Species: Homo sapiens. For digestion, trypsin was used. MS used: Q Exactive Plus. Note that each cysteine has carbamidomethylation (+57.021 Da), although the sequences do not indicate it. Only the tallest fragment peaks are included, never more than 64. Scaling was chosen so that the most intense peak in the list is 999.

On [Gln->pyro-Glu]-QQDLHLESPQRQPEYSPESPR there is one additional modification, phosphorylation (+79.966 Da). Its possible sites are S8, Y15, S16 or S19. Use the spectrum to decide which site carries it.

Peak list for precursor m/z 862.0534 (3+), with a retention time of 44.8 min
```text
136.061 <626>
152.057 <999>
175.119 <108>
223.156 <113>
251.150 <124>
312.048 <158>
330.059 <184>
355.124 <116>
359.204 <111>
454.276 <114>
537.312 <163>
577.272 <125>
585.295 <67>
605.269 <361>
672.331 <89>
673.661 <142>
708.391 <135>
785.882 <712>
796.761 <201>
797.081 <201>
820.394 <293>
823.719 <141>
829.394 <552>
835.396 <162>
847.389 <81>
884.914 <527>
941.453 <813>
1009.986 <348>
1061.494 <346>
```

The ion evidence from y13²⁺ at 785.882 and y9 at 1061.494 matches a modified S8 and not a modification on Y15. For y6 at 672.331, y13²⁺ at 785.882 and y9 at 1061.494, S8 gives a match and placement on S16 gives none. Ion evidence (y3 at 359.204, y13²⁺ at 785.882 and y9 at 1061.494) fits S8, not S19. The modification is located at S8, i.e. [Gln->pyro-Glu]-QQDLHLES[Phospho]PQRQPEYSPESPR.

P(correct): 99%
Ions assigned: y1 at 175.12 | LH-CO internal at 223.16 | LH internal at 251.15 | b3 at 355.12 | y3 at 359.20 | a5 at 577.27 | y5 at 585.30 | b5 at 605.27 | y6 at 672.33 | y13²⁺ at 785.88 | y14-H3PO4²⁺ at 820.39 | precursor-H3PO4³⁺ at 829.39 | y7 at 835.40 | b7 at 847.39 | y15-H3PO4²⁺ at 884.91 | y16-H3PO4²⁺ at 941.45 | y17-H3PO4²⁺ at 1009.99 | y9 at 1061.49